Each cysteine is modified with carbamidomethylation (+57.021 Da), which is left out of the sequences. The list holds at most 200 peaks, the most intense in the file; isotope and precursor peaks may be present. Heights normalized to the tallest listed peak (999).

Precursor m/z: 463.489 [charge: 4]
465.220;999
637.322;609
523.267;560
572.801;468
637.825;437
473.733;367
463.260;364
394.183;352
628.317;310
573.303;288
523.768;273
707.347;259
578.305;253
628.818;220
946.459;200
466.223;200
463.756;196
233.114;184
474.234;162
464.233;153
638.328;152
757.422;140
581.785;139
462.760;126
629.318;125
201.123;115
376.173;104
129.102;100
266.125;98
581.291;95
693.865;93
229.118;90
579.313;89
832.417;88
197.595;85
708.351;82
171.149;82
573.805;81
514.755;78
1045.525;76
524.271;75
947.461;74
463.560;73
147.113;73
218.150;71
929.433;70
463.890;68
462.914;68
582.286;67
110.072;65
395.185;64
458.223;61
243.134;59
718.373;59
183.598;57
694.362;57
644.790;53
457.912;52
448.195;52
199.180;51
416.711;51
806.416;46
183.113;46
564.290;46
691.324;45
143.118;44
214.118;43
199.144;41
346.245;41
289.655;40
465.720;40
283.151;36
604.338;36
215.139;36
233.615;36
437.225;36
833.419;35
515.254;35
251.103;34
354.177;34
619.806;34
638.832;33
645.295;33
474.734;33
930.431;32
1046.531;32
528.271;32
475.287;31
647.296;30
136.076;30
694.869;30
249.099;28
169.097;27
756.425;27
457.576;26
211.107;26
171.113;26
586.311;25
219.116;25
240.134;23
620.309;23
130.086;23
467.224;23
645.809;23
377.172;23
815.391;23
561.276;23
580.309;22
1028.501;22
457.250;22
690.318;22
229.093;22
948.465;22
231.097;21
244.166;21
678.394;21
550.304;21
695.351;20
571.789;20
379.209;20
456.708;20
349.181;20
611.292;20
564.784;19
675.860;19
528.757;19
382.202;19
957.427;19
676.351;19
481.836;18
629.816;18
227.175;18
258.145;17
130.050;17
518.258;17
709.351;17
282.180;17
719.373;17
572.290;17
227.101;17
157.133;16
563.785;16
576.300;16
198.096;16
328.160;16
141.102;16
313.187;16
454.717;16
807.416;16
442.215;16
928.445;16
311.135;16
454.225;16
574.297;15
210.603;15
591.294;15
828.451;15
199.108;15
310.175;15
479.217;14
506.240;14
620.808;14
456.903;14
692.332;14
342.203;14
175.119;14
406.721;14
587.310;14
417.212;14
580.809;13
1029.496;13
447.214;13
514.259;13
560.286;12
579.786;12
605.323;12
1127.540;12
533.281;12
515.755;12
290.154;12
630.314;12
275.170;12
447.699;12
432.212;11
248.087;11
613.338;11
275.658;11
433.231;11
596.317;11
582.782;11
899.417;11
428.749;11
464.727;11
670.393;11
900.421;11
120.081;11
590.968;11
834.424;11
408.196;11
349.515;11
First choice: HQQALEVVNNNEEKAK (high)
Modifications: none | Calculated mass: 1849.9282 Da | Bonds covered: 13 of 15
Fragment matches:
y1: 147.113
y2: 218.150
y3: 346.245
y4: 475.287
y6: 718.373
y7: 832.417
y7 2+: 416.711
y8: 946.459
y8 2+: 473.733
y9: 1045.525
y9 2+: 523.267
y9 3+: 349.181
y10 2+: 572.801
y10 3+: 382.202
y11 2+: 637.322
y12 2+: 693.865
b2: 266.125
b3: 394.183
b3 2+: 197.595
b4: 465.220
b4 2+: 233.114
b5: 578.305
b5 2+: 289.655
b6: 707.347
b6 2+: 354.177
b7: 806.416
y1-H2O: 129.102
y1-NH3: 130.086
y2-NH3: 201.123
y7-NH3: 815.391
y7-NH3 2+: 408.196
y8-H2O: 928.445
y8-NH3: 929.433
y9-NH3: 1028.501
y9-H2O 2+: 514.259
y9-NH3 2+: 514.755
y10-NH3 2+: 564.290
y11-H2O 2+: 628.317
b2-NH3: 249.099
b3-H2O: 376.173
b4-H2O: 447.214
b4-NH3: 448.195
b5-NH3: 561.276
b6-NH3: 690.318
a4: 437.225
VV-CO internal: 171.149
VV internal: 199.144
EV-H2O internal: 211.107
VN internal: 214.118
LE-CO internal: 215.139
NN internal: 229.093
EV internal: 229.118
EK-H2O internal: 240.134
LE internal: 243.134
EK internal: 258.145
QAL internal: 313.187
QQA internal: 328.160
LEV internal: 342.203
EEKA internal: 458.223
H immonium: 110.072
b3 2+ isotope: 198.096
b4 2+ isotope: 233.615
b5 2+ isotope: 290.154
y9 3+ isotope: 349.515
b3-H2O isotope: 377.172
b3 isotope: 395.185
y7 2+ isotope: 417.212
b4 isotope: 466.223
b4 2nd isotope: 467.224
y8 2+ isotope: 474.234
y8 2+ 2nd isotope: 474.734
y9-NH3 2+ isotope: 515.254
y9-NH3 2+ 2nd isotope: 515.755
y9 2+ isotope: 523.768
y9 2+ 2nd isotope: 524.271
y10 2+ isotope: 573.303
y10 2+ 2nd isotope: 573.805
b5 isotope: 579.313
y11-H2O 2+ isotope: 628.818
y11-H2O 2+ 2nd isotope: 629.318
y11-H2O 2+ 3rd isotope: 629.816
y11 2+ isotope: 637.825
y11 2+ 2nd isotope: 638.328
y11 2+ 3rd isotope: 638.832
y12 2+ isotope: 694.362
y12 2+ 2nd isotope: 694.869
b6 isotope: 708.351
b6 2nd isotope: 709.351
y6 isotope: 719.373
b7 isotope: 807.416
y7 isotope: 833.419
y7 2nd isotope: 834.424
y8-NH3 isotope: 930.431
y8 isotope: 947.461
y8 2nd isotope: 948.465
y9-NH3 isotope: 1029.496
y9 isotope: 1046.531

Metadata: Which fragmentation method? HCD. Sample: chemically synthesised peptides.